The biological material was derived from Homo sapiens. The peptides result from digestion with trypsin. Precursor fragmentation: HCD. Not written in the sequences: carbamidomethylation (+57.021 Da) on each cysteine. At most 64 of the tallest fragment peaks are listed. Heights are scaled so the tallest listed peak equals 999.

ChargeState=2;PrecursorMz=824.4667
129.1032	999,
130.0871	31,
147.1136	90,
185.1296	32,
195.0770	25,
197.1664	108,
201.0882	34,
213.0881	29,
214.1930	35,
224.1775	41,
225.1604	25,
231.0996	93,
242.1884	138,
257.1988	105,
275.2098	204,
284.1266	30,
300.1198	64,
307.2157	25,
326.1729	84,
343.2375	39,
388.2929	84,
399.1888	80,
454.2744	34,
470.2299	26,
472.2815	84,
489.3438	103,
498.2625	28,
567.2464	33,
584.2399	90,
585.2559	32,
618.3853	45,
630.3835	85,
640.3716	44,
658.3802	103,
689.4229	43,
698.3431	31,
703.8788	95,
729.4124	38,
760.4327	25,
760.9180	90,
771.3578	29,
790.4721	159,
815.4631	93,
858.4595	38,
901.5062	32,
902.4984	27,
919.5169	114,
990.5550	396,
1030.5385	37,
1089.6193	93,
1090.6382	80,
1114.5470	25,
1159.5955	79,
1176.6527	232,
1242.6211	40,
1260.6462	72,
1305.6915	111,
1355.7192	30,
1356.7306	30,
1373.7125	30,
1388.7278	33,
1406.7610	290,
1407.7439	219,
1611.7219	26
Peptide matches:
- KITESVAETAQ(+0.98)TIKK 0.99
Modified residues: deamidation on Q11
Chemical formula: C71H126N18O26
Calculated monoisotopic mass: 1646.9091 Da
Precursor mass error: +5.9 ppm
Backbone bonds with an ion: 13 of 14
Protein: Synapse-associated protein 1 (SYAP1, Q96A49)
Residues whose order the peaks leave open: K1-I2
Peaks accounted for: y1-H2O+ = 129.1032 | y1-NH3+ = 130.0871 | y1+ = 147.1136 | int AE = 201.0882 | int TE-H2O = 213.0881 | a2+ = 214.1930 | b2-H2O+ = 224.1775 | b2-NH3+ = 225.1604 | int TE = 231.0996 | b2+ = 242.1884 | y2-H2O+ = 257.1988 | y2+ = 275.2098 | b3+ = 343.2375 | y3+ = 388.2929 | b4-H2O+ = 454.2744 | b4+ = 472.2815 | y4+ = 489.3438 | y5+ = 618.3853 | a6+ = 630.3835 | b6-H2O+ = 640.3716 | b6+ = 658.3802 | y6+ = 689.4229 | y13++ = 703.8788 | b7+ = 729.4124 | y7+ = 790.4721 | precursor-H2O++ = 815.4631 | b8+ = 858.4595 | y8-H2O+ = 901.5062 | y8-NH3+ = 902.4984 | y8+ = 919.5169 | y9+ = 990.5550 | b10+ = 1030.5385 | y10+ = 1089.6193 | b11+ = 1159.5955 | y11+ = 1176.6527 | b12-H2O+ = 1242.6211 | b12+ = 1260.6462 | y12+ = 1305.6915 | b13-H2O+ = 1355.7192 | b13-H2O+ M+1 = 1356.7306 | b13+ = 1373.7125 | y13-H2O+ = 1388.7278 | y13+ = 1406.7610